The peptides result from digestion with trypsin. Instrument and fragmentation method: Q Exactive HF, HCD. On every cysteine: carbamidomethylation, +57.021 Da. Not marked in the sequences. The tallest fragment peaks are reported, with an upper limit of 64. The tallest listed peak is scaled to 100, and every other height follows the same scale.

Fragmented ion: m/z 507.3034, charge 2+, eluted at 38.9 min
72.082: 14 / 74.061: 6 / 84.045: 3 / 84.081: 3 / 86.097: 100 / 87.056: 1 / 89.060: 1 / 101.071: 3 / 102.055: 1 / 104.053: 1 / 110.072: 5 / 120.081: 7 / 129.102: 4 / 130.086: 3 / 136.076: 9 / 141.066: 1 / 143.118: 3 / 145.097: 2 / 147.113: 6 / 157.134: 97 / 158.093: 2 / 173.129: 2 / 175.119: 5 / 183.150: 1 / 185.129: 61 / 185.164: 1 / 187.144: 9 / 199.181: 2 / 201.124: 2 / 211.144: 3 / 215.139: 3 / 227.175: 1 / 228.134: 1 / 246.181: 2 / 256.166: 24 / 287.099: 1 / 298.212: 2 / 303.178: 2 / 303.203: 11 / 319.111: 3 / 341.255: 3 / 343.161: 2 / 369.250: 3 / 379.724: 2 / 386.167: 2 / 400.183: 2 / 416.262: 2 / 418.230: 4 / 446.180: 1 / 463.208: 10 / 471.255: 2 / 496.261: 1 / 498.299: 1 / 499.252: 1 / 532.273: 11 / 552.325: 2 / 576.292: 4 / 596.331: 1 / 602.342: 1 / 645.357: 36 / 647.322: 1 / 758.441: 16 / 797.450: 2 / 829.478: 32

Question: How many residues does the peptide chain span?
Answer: The peptide is 10 residues long.

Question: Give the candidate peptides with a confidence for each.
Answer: ALAILNDGVK [almost certain]

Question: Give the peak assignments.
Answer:
72.08: imm. V
84.08: imm. K-NH3
86.10: imm. L/I
87.06: imm. N
129.10: y1-H2O
130.09: y1-NH3
147.11: y1
157.13: a2
185.13: b2
199.18: internal-IL-CO
227.18: internal-IL
228.13: internal-LN
246.18: y2
256.17: b3
287.10: internal-NDG
298.21: internal-LAI
303.20: y3
341.26: a4
343.16: internal-LND
369.25: b4
379.72: y7++
386.17: internal-NDGV
400.18: internal-LNDG
418.23: y4
498.30: p-H2O++
532.27: y5
645.36: y6
758.44: y7
829.48: y8

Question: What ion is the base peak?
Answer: At m/z 86.097: imm. L/I, corresponding to the immonium ion of leucine or isoleucine.

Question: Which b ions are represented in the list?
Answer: b2, b3 and b4.

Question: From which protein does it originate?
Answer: Aspartokinase (lysC, Q0KCA5), residues 327 to 336.

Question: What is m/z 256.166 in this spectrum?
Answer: The identity of the m/z 256.166 peak is b3: the first 3 residues (ALA), charge 1+.